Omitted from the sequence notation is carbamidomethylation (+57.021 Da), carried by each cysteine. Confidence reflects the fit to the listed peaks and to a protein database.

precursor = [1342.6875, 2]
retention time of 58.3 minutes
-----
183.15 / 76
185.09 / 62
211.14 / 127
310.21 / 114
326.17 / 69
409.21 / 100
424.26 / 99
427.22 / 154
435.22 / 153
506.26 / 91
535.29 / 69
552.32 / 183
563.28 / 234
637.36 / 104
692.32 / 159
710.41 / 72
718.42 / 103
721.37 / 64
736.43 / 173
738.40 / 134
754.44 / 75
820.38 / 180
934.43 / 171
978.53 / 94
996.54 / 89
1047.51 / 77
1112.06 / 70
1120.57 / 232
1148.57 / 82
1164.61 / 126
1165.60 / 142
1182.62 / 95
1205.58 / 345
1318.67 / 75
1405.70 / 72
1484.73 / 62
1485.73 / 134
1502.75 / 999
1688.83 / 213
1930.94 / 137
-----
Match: ELTTPLVNQWPSLGTLNGAEGASNSK
Match confidence: secure
Formula: C116H186N32O41 | Calculated monoisotopic mass: 2683.3453 Da | Error: +5.6 ppm | Matched intensity: 93% | Bonds covered: 15 of 25 | Protein match: RUN domain-containing protein 3A (RUNDC3A, Q59EK9) | Location: 335-360 | Organism: Homo sapiens | Observed mass: 2683.360 Da | Residues the ladder does not order: E1-T4, P5-V7, N8-Q9, G18-A19, S23-K26
Assignments: y_4 at 435.22; y_5 at 506.26; y_6 at 563.28; y_7 at 692.32; y_9 at 820.38; y_10 at 934.43; y_11 at 1047.51; y_12 at 1148.57; y_13 at 1205.58; y_14 at 1318.67; y_15 at 1405.70; y_16 at 1502.75; y_17 at 1688.83; y_19 at 1930.94; y_22(2+) at 1120.57; b_7 at 754.44; b_9 at 996.54; b_10 at 1182.62; y_16-18 at 1484.73; y_16-17 at 1485.73; y_22-17(2+) at 1112.06; b_3-18 at 326.17; b_4-18 at 427.22; b_6-18 at 637.36; b_7-18 at 736.43; b_9-18 at 978.53; b_10-18 at 1164.61; b_10-17 at 1165.60; internal-PL-28 at 183.15; internal-PS at 185.09; internal-PL at 211.14; internal-PLV at 310.21; internal-PLVN at 424.26; internal-PLVNQ at 552.32; internal-PLVNQW at 738.40

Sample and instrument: The sample was prepared from Homo sapiens. Digestion enzyme: trypsin. The method of fragmentation was HCD.